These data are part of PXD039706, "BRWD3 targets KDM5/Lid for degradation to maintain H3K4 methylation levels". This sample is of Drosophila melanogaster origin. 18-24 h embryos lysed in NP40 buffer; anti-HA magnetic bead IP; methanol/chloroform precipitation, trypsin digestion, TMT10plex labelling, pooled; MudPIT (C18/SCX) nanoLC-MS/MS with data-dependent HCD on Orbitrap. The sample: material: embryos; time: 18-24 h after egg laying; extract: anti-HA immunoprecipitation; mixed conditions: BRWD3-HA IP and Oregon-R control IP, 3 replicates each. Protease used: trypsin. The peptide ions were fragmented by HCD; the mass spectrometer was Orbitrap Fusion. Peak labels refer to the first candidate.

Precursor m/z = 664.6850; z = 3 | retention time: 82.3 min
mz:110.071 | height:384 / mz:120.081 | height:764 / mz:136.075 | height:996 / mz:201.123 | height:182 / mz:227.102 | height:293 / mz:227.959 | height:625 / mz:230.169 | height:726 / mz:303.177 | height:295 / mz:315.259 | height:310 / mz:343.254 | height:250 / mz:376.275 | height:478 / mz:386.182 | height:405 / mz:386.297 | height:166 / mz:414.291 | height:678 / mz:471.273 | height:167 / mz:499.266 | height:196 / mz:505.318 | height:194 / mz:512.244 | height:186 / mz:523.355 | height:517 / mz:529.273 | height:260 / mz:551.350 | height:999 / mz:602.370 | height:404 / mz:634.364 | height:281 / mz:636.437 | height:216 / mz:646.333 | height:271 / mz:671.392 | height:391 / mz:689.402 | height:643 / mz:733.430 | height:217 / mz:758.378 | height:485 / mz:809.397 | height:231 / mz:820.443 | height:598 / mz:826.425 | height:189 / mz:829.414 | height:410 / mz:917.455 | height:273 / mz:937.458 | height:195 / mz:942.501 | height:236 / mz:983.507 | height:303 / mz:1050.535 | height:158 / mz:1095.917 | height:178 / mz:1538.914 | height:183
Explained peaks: 136.075: immonium Y, 120.081: immonium F, 230.169: tag ion, 689.402: b5+, 820.443: b6+, 376.275: y1+, 829.414: y12-H2O++, 602.370: b4+, 671.392: b5-H2O+, 983.507: b7+, 634.364: y3+, 733.430: y4+, 505.318: y2+, 471.273: b3-H2O+
Candidates, best first:
  [TMT6plex]-STAISMYFEVEEK[TMT6plex], confident
Modifications: a TMT 6/10/11-plex tag on the N-terminus and a TMT 6/10/11-plex tag on K13 | Molecular formula: C84[13C]8H144N16[15N]2O28S | Monoisotopic mass: 1991.0327 Da | Explained intensity: 44% | From protein: Eukaryotic translation elongation factor 2 (eEF2, P13060) | Residues: 72-84 | Observed mass: 1991.033 Da